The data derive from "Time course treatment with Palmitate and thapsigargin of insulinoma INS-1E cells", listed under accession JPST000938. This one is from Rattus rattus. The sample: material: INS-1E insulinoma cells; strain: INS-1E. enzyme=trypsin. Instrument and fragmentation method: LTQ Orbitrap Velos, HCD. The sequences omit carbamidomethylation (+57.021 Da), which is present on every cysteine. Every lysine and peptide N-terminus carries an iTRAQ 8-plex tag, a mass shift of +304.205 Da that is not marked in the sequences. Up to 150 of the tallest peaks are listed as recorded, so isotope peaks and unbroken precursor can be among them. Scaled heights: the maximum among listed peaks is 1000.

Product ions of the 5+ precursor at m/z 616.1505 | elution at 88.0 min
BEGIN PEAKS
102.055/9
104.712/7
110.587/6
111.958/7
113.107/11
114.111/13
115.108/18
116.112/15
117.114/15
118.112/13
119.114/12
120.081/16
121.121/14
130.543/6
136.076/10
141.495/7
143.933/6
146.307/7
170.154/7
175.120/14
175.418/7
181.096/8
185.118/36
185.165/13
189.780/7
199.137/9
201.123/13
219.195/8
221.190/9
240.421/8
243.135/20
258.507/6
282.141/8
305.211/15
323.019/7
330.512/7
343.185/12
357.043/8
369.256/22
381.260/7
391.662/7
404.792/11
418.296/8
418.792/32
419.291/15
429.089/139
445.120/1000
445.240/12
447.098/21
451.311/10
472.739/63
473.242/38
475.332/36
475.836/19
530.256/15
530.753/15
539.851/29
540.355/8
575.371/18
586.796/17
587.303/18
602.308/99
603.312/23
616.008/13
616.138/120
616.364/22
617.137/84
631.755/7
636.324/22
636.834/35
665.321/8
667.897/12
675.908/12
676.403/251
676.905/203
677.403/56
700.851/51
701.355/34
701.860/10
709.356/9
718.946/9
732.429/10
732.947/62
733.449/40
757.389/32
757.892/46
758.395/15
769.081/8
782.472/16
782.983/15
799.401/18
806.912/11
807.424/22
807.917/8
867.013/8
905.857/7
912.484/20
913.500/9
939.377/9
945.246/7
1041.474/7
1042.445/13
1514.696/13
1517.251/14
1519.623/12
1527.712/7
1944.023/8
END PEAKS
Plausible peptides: {"KVIEASDIVLEVLDARDPLGCR": 0.99}
Modifications: only the fixed ones | Monoisotopic mass: 3075.7212 Da | Precursor mass error: -1.6 ppm | From protein: Guanine nucleotide-binding protein-like 3 (Gnl3, Q811S9) | Location: 134-155 | Measured neutral mass: 3075.716 Da
Identified fragments:
| m/z | ion |
|---|---|
| 102.055 | imm. E |
| 113.107 | reporter |
| 114.111 | reporter |
| 115.108 | reporter |
| 116.112 | reporter |
| 117.114 | reporter |
| 118.112 | reporter |
| 119.114 | reporter |
| 121.121 | reporter |
| 175.120 | y1 |
| 305.211 | cleaved tag |
| 369.256 | b1(2+) |
| 418.792 | b2(2+) |
| 419.291 | b2(2+) iso1 |
| 472.739 | y8(2+) |
| 473.242 | y8(2+) iso1 |
| 475.332 | b3(2+) |
| 475.836 | b3(2+) iso1 |
| 530.256 | y9(2+) |
| 530.753 | y9(2+) iso1 |
| 539.851 | b4(2+) |
| 540.355 | b4(2+) iso1 |
| 575.371 | b5(2+) |
| 586.796 | y10(2+) |
| 587.303 | y10(2+) iso1 |
| 602.308 | y5 |
| 603.312 | y5 iso1 |
| 636.324 | y11(2+) |
| 667.897 | b7-NH3(2+) |
| 676.403 | b7(2+) |
| 676.905 | b7(2+) iso1 |
| 677.403 | b7(2+) iso2 |
| 700.851 | y12(2+) |
| 701.355 | y12(2+) iso1 |
| 701.860 | y12(2+) iso2 |
| 732.947 | b8(2+) |
| 733.449 | b8(2+) iso1 |
| 757.389 | y13(2+) |
| 757.892 | y13(2+) iso1 |
| 758.395 | y13(2+) iso2 |
| 782.472 | b9(2+) |
| 782.983 | b9(2+) iso1 |
| 806.912 | y14(2+) |
| 912.484 | y16-NH3(2+) |
| 1041.474 | y9-H2O |
| 1042.445 | y9-NH3 |